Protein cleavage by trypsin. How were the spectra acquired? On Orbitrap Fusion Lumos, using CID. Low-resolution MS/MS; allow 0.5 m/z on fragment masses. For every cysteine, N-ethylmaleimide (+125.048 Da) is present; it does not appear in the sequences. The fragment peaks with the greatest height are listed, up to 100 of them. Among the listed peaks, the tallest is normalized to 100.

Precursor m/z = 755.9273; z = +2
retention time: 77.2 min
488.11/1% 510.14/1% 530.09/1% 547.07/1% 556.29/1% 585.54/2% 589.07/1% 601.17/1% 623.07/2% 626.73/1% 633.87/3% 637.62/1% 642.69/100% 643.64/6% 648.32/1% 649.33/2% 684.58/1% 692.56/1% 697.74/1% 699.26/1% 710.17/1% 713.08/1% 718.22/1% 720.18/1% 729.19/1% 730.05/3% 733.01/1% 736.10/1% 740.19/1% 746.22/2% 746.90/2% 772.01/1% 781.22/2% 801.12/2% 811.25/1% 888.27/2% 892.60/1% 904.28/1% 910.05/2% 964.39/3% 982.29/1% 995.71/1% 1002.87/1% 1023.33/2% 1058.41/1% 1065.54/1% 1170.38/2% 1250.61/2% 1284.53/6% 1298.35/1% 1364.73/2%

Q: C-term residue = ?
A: K, that is, lysine.

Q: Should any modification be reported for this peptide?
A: Modifications to report: none.

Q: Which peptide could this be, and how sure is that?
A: IIPEGLSAEINLNK
Confidence: secure

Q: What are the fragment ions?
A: 623.07 (b6), 633.87 (y12-H2O^2), 642.69 (y12^2), 730.05 (y6), 801.12 (y7), 888.27 (y8), 1170.38 (y11-NH3), 1284.53 (y12), 1364.73 (b13)

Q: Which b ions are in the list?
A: b6 and b13.

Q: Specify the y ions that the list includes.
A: y6, y7, y8 and y12.

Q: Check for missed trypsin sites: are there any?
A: No missed sites.